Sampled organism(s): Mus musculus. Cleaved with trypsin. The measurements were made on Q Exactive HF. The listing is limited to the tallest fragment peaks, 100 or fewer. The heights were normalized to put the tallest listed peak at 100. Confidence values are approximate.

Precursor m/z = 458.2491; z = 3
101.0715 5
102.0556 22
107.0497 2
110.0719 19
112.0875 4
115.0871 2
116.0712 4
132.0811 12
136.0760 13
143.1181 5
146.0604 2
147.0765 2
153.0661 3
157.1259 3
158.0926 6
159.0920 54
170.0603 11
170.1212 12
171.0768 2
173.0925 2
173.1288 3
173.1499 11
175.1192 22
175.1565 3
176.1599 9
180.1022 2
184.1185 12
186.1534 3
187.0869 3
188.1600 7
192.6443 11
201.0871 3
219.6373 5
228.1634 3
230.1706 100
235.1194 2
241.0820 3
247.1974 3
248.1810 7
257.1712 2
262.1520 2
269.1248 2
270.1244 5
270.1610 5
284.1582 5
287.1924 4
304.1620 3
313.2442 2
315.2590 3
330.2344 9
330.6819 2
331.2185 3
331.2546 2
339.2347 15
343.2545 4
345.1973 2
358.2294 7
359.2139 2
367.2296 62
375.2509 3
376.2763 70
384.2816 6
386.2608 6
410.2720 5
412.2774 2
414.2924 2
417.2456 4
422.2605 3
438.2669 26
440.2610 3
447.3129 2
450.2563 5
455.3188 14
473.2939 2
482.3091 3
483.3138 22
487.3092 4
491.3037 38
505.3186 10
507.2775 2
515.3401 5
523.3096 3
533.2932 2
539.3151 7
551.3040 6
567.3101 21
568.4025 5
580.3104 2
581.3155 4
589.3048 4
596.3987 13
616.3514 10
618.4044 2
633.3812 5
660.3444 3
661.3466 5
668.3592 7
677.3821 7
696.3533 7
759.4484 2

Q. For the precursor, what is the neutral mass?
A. With 1.00728 as the proton mass, (m/z − 1.00728) × 3 = 1371.725 Da.

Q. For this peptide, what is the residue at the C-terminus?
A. Lysine, i.e. K.

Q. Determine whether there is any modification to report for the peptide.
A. Yes - a TMT 6/10/11-plex tag on the N-terminus and a TMT 6/10/11-plex tag on K7.

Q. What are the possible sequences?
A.
1. (+229.16)-HAEEWDK(+229.16), high

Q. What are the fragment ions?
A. Imm-E = 102.0556; Imm-H = 110.0719; Imm-W = 159.0920; internal-AE-CO = 173.0925; b1^2 = 184.1185; internal-AE = 201.0871; b2^2 = 219.6373; cleaved tag = 230.1706; b3^2 = 284.1582; y3-NH3^2 = 330.6819; a1 = 339.2347; b1 = 367.2296; y1 = 376.2763; a2 = 410.2720; b2 = 438.2669; y2-H2O = 473.2939; y2 = 491.3037; a3 = 539.3151; b3 = 567.3101; a4 = 668.3592; y3 = 677.3821; b4 = 696.3533